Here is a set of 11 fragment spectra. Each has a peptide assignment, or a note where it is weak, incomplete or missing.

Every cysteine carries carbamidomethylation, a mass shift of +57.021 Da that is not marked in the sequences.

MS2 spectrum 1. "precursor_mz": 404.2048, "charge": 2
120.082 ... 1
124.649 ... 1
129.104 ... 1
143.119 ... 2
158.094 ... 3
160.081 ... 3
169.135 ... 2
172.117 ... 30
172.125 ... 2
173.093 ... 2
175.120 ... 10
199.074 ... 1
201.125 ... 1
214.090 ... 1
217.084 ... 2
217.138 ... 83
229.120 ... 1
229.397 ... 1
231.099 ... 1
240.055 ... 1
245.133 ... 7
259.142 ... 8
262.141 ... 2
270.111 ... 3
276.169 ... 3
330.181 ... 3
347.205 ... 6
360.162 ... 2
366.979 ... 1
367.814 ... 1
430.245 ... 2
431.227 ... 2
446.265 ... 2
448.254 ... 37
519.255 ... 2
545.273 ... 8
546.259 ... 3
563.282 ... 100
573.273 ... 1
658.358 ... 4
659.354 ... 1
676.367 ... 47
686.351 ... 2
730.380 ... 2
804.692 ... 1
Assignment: MLDTATR
Probability correct: 99%
Next best: none close
Elemental formula: C32H58N10O12S; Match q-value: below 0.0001; Protein: Fatty acid synthase (LOC113498344, A0A7E5W0P0); Residues: 1899-1905; Taxon: Trichoplusia ni; Precursor neutral mass: 806.395 Da
Ions assigned: y5 at 563.282, a2 at 217.138, y6 at 676.367, y4 at 448.254, y1 at 175.120, y5-H2O at 545.273, y2-NH3 at 259.142, b2 at 245.133, y3 at 347.205, y6-H2O at 658.358, y3-NH3 at 330.181, y2 at 276.169, y5-NH3 at 546.259, y1-NH3 at 158.094, int(DT) at 217.084, int(TA) at 173.093, y4-H2O at 430.245, b3 at 360.162, y4-NH3 at 431.227, int(LD) at 229.120, int(LD-CO) at 201.125, int(DT-H2O) at 199.074

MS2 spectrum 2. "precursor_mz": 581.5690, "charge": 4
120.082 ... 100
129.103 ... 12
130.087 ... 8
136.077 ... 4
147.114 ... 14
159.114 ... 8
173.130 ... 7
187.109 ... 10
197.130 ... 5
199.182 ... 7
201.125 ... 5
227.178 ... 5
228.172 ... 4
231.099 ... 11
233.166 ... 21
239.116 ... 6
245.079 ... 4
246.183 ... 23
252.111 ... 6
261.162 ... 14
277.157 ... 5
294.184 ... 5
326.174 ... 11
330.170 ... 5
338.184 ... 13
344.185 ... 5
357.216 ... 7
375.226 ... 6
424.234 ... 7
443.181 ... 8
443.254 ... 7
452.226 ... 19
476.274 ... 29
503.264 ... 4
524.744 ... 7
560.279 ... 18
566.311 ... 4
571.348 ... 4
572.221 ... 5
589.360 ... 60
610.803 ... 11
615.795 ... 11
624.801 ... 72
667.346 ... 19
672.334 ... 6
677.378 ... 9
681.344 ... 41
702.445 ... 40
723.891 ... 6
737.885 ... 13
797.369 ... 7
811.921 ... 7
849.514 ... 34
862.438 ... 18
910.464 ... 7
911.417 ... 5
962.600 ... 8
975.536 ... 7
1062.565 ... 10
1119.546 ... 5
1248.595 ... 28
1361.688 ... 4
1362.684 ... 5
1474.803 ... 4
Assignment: VTHNPKPTEDEILFILTEVK
Probability correct: 99%
Next best: none close
Elemental formula: C106H171N25O33; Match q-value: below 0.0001; Protein: Glycerol-3-phosphate dehydrogenase (LOC113493170, A0A7E5VEY1); Residues: 369-388; Taxon: Trichoplusia ni; Precursor neutral mass: 2322.247 Da
Ions assigned: Imm-F at 120.082, b11^2 at 624.801, y5 at 589.360, b12^2 at 681.344, y6 at 702.445, y7 at 849.514, y4 at 476.274, b11 at 1248.595, y2 at 246.183, int(LF-CO) at 233.166, b4 at 452.226, b10^2 at 560.279, y1 at 147.114, int(LF) at 261.162, b3 at 338.184, b13^2 at 737.885, y1-H2O at 129.103, int(LTE-H2O) at 326.174, b11-H2O^2 at 615.795, int(TE) at 231.099, b6 at 677.378, y1-NH3 at 130.087, y8 at 962.600, int(PTED) at 443.181, a4 at 424.234, a2 at 173.130, y3-H2O at 357.216, int(LTEV) at 443.254, int(IL-CO) at 199.182, b12-H2O^2 at 672.334, y3 at 375.226, int(HN) at 252.111, int(TH) at 239.116, b2 at 201.125, b10 at 1119.546, b12 M+1 at 1362.684, int(PTEDE) at 572.221, int(IL) at 227.178, int(LTE) at 344.185, int(TEV) at 330.170, b12 at 1361.688, y5-H2O at 571.348, int(ED) at 245.079, y2-H2O at 228.172

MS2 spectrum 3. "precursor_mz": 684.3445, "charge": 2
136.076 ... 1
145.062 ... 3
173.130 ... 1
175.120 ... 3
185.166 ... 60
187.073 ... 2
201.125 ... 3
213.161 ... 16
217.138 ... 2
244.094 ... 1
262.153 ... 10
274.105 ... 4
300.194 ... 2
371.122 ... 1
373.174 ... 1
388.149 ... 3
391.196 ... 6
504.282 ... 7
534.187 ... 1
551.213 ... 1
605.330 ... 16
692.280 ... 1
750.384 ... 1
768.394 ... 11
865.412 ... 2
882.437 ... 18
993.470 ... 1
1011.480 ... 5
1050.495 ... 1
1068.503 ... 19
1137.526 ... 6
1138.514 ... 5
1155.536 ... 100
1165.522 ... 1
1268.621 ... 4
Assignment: VISGENYTLESR
Probability correct: 99%
Next best: none close
Elemental formula: C58H94N16O22; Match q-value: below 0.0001; Protein: Trithorax group protein osa (LOC113499557, A0A7E5W5B5); Residues: 1190-1201; Taxon: Trichoplusia ni; Precursor neutral mass: 1366.674 Da
Ions assigned: y10 at 1155.536, a2 at 185.166, y9 at 1068.503, y7 at 882.437, b2 at 213.161, y5 at 605.330, y6 at 768.394, y2 at 262.153, y4 at 504.282, y3 at 391.196, y10-H2O at 1137.526, y8 at 1011.480, y10-NH3 at 1138.514, y11 at 1268.621, int(SGE) at 274.105, y1 at 175.120, int(SG) at 145.062, int(IS) at 201.125, int(SGEN) at 388.149, b3 at 300.194, int(GE) at 187.073, y7-NH3 at 865.412, y8-H2O at 993.470, int(IS-CO) at 173.130, Imm-Y at 136.076, y6-H2O at 750.384, y9-H2O at 1050.495, int(EN) at 244.094

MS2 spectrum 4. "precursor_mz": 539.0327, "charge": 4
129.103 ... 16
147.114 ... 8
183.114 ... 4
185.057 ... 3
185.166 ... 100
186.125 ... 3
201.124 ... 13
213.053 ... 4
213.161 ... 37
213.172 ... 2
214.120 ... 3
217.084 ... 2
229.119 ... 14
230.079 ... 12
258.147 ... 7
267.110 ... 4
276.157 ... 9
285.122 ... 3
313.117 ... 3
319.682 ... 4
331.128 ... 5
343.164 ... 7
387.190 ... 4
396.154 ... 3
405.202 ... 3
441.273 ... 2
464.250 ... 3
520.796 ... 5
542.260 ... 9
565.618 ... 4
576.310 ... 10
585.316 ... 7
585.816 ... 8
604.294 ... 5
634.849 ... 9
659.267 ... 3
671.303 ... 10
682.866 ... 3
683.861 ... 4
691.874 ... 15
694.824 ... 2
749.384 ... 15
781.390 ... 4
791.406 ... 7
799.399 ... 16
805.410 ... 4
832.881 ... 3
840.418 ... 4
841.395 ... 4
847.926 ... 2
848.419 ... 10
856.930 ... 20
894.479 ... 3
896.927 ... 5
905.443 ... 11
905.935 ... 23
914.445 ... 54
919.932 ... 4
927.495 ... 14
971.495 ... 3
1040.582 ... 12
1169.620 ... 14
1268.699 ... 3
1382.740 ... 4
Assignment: IVIDNTDNVEIKKEHEEK
Probability correct: 99%
Next best: none close
Elemental formula: C92H153N25O34; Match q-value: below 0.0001; Protein: Venom dipeptidyl peptidase 4 (LOC113501552, A0A7E5WD01); Residues: 558-575; Taxon: Trichoplusia ni; Precursor neutral mass: 2152.102 Da
Ions assigned: a2 at 185.166, y15^2 at 914.445, b2 at 213.161, y15-NH3^2 at 905.935, y14^2 at 856.930, y6 at 799.399, y1-H2O at 129.103, y11^2 at 691.874, y12^2 at 749.384, y9 at 1169.620, int(ID) at 229.119, y7 at 927.495, int(ID-CO) at 201.124, y8 at 1040.582, int(DN) at 230.079, y15-H2O^2 at 905.443, y14-NH3^2 at 848.419, y5 at 671.303, y9-H2O^2 at 576.310, y4 at 542.260, y10^2 at 634.849, y2 at 276.157, y9^2 M+1 at 585.816, y1 at 147.114, y2-H2O at 258.147, int(IDN) at 343.164, y9^2 at 585.316, y8^2 at 520.796, int(DNT) at 331.128, y3-H2O at 387.190, int(EH) at 267.110, y6-H2O at 781.390, y11 at 1382.740, y10 at 1268.699, y7^2 at 464.250, y3 at 405.202, int(NV-CO) at 186.125, y11-H2O^2 at 682.866, int(DNT-H2O) at 313.117, int(NV) at 214.120, int(EHE) at 396.154, b4 at 441.273, int(TD) at 217.084, y14-H2O^2 at 847.926

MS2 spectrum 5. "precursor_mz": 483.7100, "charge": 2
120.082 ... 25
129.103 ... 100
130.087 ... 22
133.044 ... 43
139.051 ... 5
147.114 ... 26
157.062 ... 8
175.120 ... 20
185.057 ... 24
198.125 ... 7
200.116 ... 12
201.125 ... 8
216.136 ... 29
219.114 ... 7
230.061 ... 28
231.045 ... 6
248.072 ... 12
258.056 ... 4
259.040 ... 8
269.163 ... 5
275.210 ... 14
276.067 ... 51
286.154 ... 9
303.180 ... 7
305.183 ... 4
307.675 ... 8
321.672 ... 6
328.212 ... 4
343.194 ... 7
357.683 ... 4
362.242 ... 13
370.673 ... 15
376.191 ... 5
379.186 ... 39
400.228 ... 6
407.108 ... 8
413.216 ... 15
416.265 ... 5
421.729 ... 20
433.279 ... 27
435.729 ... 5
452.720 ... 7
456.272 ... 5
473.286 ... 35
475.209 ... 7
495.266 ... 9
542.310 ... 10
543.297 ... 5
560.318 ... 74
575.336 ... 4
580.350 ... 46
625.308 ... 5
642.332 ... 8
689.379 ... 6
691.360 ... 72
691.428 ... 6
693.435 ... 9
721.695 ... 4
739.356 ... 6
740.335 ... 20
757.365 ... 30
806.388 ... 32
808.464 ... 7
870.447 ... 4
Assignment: CDMSGLQR
Probability correct: 99%
Next best: none close
Elemental formula: C36H63N13O14S2; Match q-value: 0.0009; Protein: ATP-dependent helicase brm (LOC113492515, A0A7E5VBY5); Residues: 1100-1107; Taxon: Trichoplusia ni; Precursor neutral mass: 965.405 Da
Ions assigned: y5 at 560.318, y6 at 691.360, b2 at 276.067, a1 at 133.044, y4 at 473.286, y7 at 806.388, y1 at 175.120, a2 at 248.072, y5-H2O at 542.310, y2-NH3 at 286.154, b3 at 407.108, y2 at 303.180, y3 at 416.265, y5-NH3 at 543.297, b2-H2O at 258.056

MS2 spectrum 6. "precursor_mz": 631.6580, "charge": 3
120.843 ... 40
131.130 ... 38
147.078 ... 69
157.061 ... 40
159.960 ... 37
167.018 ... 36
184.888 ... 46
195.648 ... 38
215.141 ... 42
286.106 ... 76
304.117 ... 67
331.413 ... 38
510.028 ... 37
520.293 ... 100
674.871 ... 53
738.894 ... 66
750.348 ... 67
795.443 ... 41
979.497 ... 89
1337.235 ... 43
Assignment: SSEIEVGLVTKDDPTFR
Probability correct: 90%
Next best: none close
Elemental formula: C82H133N21O30; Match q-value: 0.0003; Protein: Proteasome subunit alpha type (LOC113498313, A0A7E5W0F4); Residues: 212-228; Taxon: Trichoplusia ni; Precursor neutral mass: 1891.952 Da
Ions assigned: y4 at 520.293, y8 at 979.497, b3-H2O at 286.106, a2 at 147.078, b3 at 304.117, y6 at 750.348, y13^2 at 738.894, y14^2 at 795.443, b2-H2O at 157.061

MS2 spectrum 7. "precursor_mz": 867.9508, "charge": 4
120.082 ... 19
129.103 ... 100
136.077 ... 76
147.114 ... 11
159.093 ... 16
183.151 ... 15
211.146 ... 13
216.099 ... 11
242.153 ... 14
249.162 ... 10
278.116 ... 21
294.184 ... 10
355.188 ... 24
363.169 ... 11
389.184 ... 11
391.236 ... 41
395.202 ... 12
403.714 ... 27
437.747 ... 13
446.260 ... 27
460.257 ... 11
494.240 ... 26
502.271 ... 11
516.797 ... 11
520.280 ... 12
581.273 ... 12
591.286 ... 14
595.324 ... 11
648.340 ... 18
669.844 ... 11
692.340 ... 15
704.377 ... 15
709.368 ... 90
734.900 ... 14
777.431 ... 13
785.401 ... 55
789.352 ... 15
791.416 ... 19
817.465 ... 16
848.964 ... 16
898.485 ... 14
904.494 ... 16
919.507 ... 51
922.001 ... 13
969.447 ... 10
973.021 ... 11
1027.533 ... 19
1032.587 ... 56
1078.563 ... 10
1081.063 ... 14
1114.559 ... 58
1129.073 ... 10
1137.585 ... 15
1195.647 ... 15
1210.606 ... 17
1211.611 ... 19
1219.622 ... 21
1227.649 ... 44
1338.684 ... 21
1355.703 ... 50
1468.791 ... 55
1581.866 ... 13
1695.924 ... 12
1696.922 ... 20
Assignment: KSPPGQNPLLYNTDTFNIIQLSEIHQEPFK
Probability correct: 99%
Next best: none close
Elemental formula: C158H242N40O48; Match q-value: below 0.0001; Protein: Uncharacterized protein LOC113496134 (LOC113496134, A0A7E5VRY9); Residues: 121-150; Taxon: Trichoplusia ni; Precursor neutral mass: 3467.774 Da
Ions assigned: y1-H2O at 129.103, b7 at 709.368, Imm-Y at 136.077, y9 at 1114.559, b10 at 1032.587, y6 at 785.401, y12 at 1468.791, b9 at 919.507, y11 at 1355.703, y10 at 1227.649, y3 at 391.236, b8^2 at 403.714, int(PPGQN) at 494.240, b7^2 at 355.188, y11-NH3 at 1338.684, int(YN) at 278.116, y14 M+1 at 1696.922, Imm-F at 120.082, y8 at 1027.533, y5 at 648.340, int(PL-CO) at 183.151, b11 at 1195.647, b7-NH3 at 692.340, y19^2 at 1137.585, y12^2 at 734.900, int(IQ) at 242.153, y7 at 898.485, y15^2 at 922.001, int(PL) at 211.146, y13 at 1581.866, y14 at 1695.924, y4 at 520.280, b8-NH3^2 at 395.202, b9^2 at 460.257, y4-H2O at 502.271, b10^2 at 516.797, b6 at 595.324, y1 at 147.114, int(TFN) at 363.169, int(NT) at 216.099, y11-NH3^2 at 669.844, y2 at 294.184, y19-NH3^2 at 1129.073

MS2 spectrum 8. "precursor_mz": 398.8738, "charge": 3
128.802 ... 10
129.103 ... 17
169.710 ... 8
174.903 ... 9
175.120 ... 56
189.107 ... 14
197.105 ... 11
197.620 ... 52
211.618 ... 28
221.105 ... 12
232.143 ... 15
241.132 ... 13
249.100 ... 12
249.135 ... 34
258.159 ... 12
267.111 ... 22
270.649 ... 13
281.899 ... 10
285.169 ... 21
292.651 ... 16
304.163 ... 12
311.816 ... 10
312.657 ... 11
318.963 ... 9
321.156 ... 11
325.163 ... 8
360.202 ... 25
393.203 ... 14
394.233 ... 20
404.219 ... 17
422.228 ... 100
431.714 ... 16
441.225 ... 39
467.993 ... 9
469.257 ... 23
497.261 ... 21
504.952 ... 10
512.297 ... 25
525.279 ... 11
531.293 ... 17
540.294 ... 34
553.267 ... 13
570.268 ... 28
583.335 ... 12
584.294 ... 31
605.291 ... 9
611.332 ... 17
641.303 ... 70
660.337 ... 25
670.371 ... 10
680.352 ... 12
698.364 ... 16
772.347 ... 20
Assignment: TRPNAASHQGR
Probability correct: 99%
Next best: none close
Elemental formula: C47H79N21O16; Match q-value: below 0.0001; Protein: AT-rich interactive domain-containing protein 4A isoform X2 (LOC113504862, A0A7E5WQX1); Residues: 828-838; Taxon: Trichoplusia ni; Precursor neutral mass: 1193.600 Da
Ions assigned: y1 at 175.120, b5 at 540.294, y4^2 at 249.135, y5 at 584.294, a5 at 512.297, y3 at 360.202, b4 at 469.257, y4 at 497.261, b6 at 611.332, b7 at 698.364, y5^2 at 292.651, y2 at 232.143, prec-NH3^3 at 393.203, b2-NH3 at 241.132, b5^2 at 270.649, b2 at 258.159, a6 at 583.335, b7-H2O at 680.352, a7 at 670.371

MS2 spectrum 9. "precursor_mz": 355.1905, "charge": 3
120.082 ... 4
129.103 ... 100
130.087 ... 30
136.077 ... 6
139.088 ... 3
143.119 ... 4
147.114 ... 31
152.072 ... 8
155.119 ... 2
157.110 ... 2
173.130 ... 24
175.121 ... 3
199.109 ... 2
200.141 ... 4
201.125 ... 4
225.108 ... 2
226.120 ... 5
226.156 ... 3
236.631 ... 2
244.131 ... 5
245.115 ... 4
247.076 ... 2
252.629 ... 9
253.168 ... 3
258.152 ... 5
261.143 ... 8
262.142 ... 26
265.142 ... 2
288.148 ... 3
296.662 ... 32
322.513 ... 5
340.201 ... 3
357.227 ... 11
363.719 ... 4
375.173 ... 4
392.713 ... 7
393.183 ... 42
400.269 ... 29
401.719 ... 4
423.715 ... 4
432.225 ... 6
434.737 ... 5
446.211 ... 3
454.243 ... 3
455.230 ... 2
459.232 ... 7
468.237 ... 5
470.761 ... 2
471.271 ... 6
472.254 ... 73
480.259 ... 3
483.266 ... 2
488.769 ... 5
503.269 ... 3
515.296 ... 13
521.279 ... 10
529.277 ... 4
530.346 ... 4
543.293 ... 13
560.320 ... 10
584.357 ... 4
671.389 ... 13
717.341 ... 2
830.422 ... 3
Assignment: SLRDAKMDK
Probability correct: 99%
Next best: none close
Elemental formula: C43H78N14O15S; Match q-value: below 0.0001; Precursor neutral mass: 1062.550 Da
Ions assigned: y1-H2O at 129.103, b4 at 472.254, y3 at 393.183, y5^2 at 296.662, y1 at 147.114, y1-NH3 at 130.087, y2 at 262.142, a2 at 173.130, b6 at 671.389, a5 at 515.296, b5 at 543.293, b3 at 357.227, y4 at 521.279, y4-NH3^2 at 252.629, y4^2 at 261.143, b7-H2O^2 at 392.713, b8^2 at 459.232, int(RDAK) at 471.271, y7^2 at 432.225, y8^2 at 488.769, y2-H2O at 244.131, y3-H2O at 375.173, int(AK) at 200.141, b7^2 at 401.719, b2 at 201.125, y7-NH3^2 at 423.715, y2-NH3 at 245.115, int(DAKM) at 446.211, y8-NH3^2 at 480.259, y5-NH3^2 at 288.148, b3-NH3 at 340.201, y4-H2O at 503.269, b4-H2O at 454.243, int(MD) at 247.076, b4-NH3 at 455.230, b4^2 at 236.631

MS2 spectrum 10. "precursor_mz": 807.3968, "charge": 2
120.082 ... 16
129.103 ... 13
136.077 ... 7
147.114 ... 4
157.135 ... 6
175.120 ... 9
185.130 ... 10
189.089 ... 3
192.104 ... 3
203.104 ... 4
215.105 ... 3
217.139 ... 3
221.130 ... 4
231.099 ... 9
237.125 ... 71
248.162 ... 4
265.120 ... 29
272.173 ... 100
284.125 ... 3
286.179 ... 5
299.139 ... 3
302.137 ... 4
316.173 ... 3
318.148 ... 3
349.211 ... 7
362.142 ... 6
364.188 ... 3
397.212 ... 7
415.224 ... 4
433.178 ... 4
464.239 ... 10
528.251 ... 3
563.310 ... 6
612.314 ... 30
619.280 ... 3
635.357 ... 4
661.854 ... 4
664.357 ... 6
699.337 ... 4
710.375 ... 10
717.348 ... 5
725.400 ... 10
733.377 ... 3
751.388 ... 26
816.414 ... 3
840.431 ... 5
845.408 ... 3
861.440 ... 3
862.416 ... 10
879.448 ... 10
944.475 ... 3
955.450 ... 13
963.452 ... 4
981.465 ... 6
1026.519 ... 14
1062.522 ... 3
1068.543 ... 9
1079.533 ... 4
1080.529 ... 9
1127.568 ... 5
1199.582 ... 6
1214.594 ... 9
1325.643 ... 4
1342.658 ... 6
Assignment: IATEMLDDIPAGDPR
Probability correct: 99%
Next best: none close
Elemental formula: C68H112N18O25S; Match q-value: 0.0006; Protein: Nuclear pore complex protein Nup133 (LOC113492995, A0A7E5VE26); Residues: 537-551; Taxon: Trichoplusia ni; Precursor neutral mass: 1612.779 Da
Ions assigned: y2 at 272.173, y6 at 612.314, y9 at 955.450, b2 at 185.130, y7 at 725.400, y10 at 1068.543, y1 at 175.120, b4-H2O at 397.212, a2 at 157.135, int(TEM) at 362.142, y11 at 1199.582, y8 at 840.431, b3 at 286.179, int(ATE) at 302.137, b4 at 415.224, int(ATEM) at 433.178, int(ATE-H2O) at 284.125, b5-H2O at 528.251

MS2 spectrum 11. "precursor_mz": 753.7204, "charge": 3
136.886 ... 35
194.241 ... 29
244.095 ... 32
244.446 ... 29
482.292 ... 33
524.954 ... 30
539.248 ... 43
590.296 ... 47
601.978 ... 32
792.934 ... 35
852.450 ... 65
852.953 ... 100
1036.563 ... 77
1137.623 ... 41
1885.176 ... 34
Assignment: GADVNVPANNGLTPVHLAASEGR
Probability correct: 60%
Next best: other (40%)
Precursor neutral mass: 2258.139 Da
Ions assigned: y17^2 M+1 at 852.953, y10 at 1036.563, y17^2 at 852.450, y6 at 590.296, b6-NH3 at 539.248, y11 at 1137.623, b3 at 244.095

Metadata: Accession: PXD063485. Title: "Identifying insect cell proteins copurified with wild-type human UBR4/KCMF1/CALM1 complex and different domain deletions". Source species: Trichoplusia ni. Sample conditions: strain: High Five cells; material: purified recombinant human UBR4/KCMF1/CALM1 complex with copurified insect proteins; extract: HisTrap affinity and size-exclusion purification. Protein cleavage by trypsin. Fragment spectra were generated by HCD and measured on Orbitrap Exploris 480.